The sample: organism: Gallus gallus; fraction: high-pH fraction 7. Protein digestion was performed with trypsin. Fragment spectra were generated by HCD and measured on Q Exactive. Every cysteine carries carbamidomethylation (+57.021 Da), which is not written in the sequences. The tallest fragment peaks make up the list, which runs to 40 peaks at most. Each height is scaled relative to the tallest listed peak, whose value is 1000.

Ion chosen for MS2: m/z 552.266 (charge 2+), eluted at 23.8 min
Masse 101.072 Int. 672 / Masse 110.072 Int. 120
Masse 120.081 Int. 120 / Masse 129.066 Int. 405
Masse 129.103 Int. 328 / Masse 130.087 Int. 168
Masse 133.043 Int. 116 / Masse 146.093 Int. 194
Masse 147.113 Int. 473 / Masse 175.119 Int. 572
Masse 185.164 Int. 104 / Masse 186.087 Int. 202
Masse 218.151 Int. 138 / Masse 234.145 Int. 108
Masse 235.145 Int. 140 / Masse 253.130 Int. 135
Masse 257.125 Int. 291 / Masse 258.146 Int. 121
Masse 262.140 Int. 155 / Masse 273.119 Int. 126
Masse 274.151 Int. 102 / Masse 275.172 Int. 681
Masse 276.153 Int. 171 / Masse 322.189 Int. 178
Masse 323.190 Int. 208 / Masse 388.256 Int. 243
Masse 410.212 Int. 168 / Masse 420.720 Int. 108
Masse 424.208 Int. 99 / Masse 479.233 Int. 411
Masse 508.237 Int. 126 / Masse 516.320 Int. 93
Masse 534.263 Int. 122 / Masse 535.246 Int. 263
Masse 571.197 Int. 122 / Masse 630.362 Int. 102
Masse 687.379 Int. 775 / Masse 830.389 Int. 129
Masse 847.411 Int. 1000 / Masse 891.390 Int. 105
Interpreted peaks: 147.113: y_1, 218.151: y_2, 275.172: y_3, 388.256: y_4, 516.320: y_5, 630.362: y_6, 687.379: y_7, 847.411: y_8, 424.208: y_8++, 129.066: b_2, 257.125: b_3, 129.103: y_1-H2O, 130.087: y_1-NH3, 258.146: y_3-NH3, 830.389: y_8-NH3, 508.237: y_10-NH3++, 571.197: b_6-NH3, 101.072: a_2, 186.087: internal GQ, 133.043: C(cam) immonium
Peptide: AGQCGNQIGAK, 99%
Modifications: only the fixed ones
Calculated mass: 1102.5189 Da
Bonds covered: 9 of 10
Neutral mass: 1102.517 Da
Cleavage: one end was not made by the enzyme